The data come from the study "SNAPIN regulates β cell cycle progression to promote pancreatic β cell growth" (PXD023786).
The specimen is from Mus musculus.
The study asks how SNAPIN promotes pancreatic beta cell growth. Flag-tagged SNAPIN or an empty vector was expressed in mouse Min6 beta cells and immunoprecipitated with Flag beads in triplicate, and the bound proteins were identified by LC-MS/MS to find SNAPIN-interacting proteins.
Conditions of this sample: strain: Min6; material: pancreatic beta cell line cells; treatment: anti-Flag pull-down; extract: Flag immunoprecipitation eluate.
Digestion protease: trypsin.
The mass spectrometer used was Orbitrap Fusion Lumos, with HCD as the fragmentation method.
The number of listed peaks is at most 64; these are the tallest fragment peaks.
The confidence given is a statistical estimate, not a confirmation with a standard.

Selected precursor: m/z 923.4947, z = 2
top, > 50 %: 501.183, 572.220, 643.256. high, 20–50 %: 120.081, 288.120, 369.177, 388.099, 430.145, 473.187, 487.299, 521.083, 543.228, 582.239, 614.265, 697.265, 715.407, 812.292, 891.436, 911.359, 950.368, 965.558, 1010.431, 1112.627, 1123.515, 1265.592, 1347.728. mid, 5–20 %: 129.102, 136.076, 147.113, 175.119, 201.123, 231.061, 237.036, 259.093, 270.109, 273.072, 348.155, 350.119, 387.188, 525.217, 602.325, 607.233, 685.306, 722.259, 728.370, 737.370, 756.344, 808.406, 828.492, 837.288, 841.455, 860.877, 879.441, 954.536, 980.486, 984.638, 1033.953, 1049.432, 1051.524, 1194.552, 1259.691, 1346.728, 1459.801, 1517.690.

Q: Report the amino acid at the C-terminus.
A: Arginine, i.e. R.

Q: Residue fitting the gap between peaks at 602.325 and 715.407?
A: Measured gap 113.082 versus residue mass 113.084: a match to leucine or isoleucine (L/I).

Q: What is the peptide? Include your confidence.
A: DATVLSFFHILN[Deamidated]GAALR
ID confidence: 99%
Runners-up: nothing close

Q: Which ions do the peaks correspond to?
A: F immonium (120.081), y1+ (175.119), b3-H2O+ (270.109), b3+ (288.120), b4-H2O+ (369.177), b4+ (387.188), y5+ (487.299), y6+ (602.325), y7+ (715.407), y8+ (828.492), y9+ (965.558), y10+ (1112.627), y11+ (1259.691), y12+ (1346.728), y12+ 13C (1347.728), y13+ (1459.801)

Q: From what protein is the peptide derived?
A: Leucine-rich PPR motif-containing protein, mitochondrial (Lrpprc, Q6PB66), residues 782 to 798.